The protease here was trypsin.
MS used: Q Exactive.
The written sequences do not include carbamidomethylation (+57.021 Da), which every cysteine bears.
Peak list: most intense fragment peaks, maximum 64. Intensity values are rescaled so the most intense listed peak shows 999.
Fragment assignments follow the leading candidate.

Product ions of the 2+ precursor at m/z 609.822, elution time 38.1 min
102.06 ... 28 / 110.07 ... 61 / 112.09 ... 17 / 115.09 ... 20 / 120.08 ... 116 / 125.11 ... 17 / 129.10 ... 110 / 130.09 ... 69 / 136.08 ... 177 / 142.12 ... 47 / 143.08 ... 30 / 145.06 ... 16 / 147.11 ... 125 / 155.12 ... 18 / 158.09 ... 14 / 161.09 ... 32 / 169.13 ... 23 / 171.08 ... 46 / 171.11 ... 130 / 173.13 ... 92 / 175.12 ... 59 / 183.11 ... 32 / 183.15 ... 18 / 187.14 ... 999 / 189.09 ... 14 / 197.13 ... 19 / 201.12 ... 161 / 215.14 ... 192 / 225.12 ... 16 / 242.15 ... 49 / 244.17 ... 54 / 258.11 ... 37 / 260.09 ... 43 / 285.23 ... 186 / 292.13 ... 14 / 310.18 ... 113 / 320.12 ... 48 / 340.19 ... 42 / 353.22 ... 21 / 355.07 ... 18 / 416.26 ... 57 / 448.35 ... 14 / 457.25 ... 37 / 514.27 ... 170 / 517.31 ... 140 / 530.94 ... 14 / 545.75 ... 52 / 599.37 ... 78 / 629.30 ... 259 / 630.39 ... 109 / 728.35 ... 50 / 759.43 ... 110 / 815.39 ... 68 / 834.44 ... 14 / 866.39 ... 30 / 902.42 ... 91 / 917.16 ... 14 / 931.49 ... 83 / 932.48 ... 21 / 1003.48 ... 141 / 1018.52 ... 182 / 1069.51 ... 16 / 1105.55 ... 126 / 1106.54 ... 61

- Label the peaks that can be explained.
  - 175.12: y1 +R
- 416.26: y4 +GAL
- 517.31: y5 +T
- 630.39: y6 +L
- 759.43: y7 +E
- 931.49: y9 +GD
- 1018.52: y10 +S
- 1105.55: y11 +S
- 201.12: b2 +LS
- 158.09: y1-NH3
- 457.25: y9-H2O++
- 183.11: b2-H2O
- 173.13: a2
- 242.15: internal GAL
- 260.09: internal SGD
- 102.06: imm(E)
- 112.09: imm(R-NH3)

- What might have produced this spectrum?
  LSSGDELTGALR (confidence 0.99)

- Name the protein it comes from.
  DNA gyrase subunit A (gyrA, S6A2K5, Treponema pedis), residues 697 to 708.

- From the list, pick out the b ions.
  b2.